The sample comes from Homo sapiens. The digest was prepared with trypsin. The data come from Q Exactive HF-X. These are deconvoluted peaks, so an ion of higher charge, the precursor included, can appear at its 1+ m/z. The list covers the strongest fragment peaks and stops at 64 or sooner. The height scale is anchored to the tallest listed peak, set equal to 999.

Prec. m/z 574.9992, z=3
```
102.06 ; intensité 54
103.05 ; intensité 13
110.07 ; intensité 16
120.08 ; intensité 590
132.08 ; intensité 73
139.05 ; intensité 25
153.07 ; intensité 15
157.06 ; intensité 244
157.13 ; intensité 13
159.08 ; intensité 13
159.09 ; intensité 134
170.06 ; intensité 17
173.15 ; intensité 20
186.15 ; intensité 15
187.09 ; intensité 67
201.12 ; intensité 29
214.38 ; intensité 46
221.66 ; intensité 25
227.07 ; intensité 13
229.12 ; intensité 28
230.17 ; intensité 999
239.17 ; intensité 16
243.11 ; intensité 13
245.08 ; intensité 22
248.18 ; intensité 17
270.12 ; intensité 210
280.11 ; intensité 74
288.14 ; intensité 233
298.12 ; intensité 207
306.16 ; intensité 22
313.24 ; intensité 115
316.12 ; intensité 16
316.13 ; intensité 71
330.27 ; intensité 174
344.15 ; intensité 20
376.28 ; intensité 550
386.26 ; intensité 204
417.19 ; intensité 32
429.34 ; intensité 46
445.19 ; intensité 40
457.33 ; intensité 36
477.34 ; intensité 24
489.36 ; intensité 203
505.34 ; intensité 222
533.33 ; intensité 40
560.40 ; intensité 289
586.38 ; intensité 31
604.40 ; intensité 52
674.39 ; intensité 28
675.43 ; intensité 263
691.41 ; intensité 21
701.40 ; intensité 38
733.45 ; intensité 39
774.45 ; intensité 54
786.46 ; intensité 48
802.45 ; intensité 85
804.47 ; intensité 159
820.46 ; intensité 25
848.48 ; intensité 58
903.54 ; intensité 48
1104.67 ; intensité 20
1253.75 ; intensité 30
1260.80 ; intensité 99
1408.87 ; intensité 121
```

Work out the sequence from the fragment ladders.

Precursor at m/z 574.9992 and 3+, hence neutral mass 1721.976 Da.

y series, C-terminal residue first, counted from water plus a proton (19.018):
y1 376.28: +357.26 = K(+229.16)
y2 489.36: +113.08 = L/I
y3 560.40: +71.04 = A
y4 675.43: +115.03 = D
y5 804.47: +129.04 = E
y6 903.54: +99.07 = V
y7 1260.80: +357.26 = K(+229.16)
MH+ - last y ion: 462.18 = residues left unassigned

b ions in order from the N-terminus, measured from a proton (1.007):
b2 316.13: +315.12 = a gap that may be E + W (this step gives no order)
b4 820.46: +504.33 = a gap that may be F + K(+229.16) (this step gives no order)

b 316.13 plus y 1260.80 differs from the neutral mass plus two protons by 147.06 = F

These steps get as far as [315.12 Da]FK[TMT6plex]VEDALK[TMT6plex], leaving the gaps open. L is written for L/I.

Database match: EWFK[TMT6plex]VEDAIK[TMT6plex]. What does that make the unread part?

EW weighs 315.122, for the gap of 315.12.
Peptide mass: 1721.976 Da (calculated).

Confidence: very high
Fragment annotation:
| m/z | ion |
|---|---|
| 376.28 | y1 +K[TMT6plex] |
| 489.36 | y2 +I |
| 560.40 | y3 +A |
| 675.43 | y4 +D |
| 804.47 | y5 +E |
| 903.54 | y6 +V |
| 1260.80 | y7 +K[TMT6plex] |
| 316.13 | b2 +EW |
| 820.46 | b4 +FK[TMT6plex] |
| 786.46 | y5-18 |
| 298.12 | b2-18 |
| 445.19 | b3-18 |
| 802.45 | b4-18 |
| 102.06 | a1 |
| 288.14 | a2 |
| 201.12 | VE-28 internal |
| 227.07 | ED-18 internal |
| 229.12 | VE internal |
| 245.08 | ED internal |
| 316.12 | EDA internal |
| 344.15 | VED internal |
| 429.34 | K[TMT6plex]V-28 internal |
| 457.33 | K[TMT6plex]V internal |
| 477.34 | FK[TMT6plex]-28 internal |
| 505.34 | FK[TMT6plex] internal |
| 586.38 | K[TMT6plex]VE internal |
| 604.40 | FK[TMT6plex]V internal |
| 691.41 | WFK[TMT6plex] internal |
| 701.40 | K[TMT6plex]VED internal |
| 733.45 | FK[TMT6plex]VE internal |
| 120.08 | F immonium |
| 159.09 | W immonium |
| 230.17 | intact tag |